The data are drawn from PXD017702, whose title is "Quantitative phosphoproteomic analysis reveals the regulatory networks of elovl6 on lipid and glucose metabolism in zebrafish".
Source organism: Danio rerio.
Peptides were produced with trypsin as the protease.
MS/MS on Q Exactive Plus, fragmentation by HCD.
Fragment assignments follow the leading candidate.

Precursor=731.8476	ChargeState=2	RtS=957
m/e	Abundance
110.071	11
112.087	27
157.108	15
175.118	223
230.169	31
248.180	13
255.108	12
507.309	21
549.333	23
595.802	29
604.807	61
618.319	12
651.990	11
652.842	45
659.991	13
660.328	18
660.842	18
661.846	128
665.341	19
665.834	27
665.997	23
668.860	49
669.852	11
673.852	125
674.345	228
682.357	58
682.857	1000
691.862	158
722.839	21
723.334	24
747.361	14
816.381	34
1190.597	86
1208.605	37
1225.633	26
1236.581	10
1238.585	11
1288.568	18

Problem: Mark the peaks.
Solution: y1 +R = 175.12, y5 = 618.32, y6 +E = 747.36, b2 +(tmt)-YR = 549.33, b8 = 1288.57, y1-H2O = 157.11, y7-H3PO4 = 816.38, b8-H3PO4 = 1190.60, b8-H3PO4^2 = 595.80, precursor-H3PO4^2 = 682.86, precursor-H2O^2 = 722.84, precursor-NH3^2 = 723.33, imm. R-NH3 = 112.09, whole tag = 230.17

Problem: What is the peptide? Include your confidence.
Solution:
1) (tmt)-YRS(ph)ENTLDR | 0.99

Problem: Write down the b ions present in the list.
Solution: b2 and b8.

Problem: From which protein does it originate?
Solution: Tight junction protein ZO-2a isoform X1 (tjp2a, A0A8M3B637), residues 280 to 288.

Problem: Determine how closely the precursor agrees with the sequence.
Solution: Computed m/z 731.8481, giving -0.7 ppm error.

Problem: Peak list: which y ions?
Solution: y1, y5 and y6.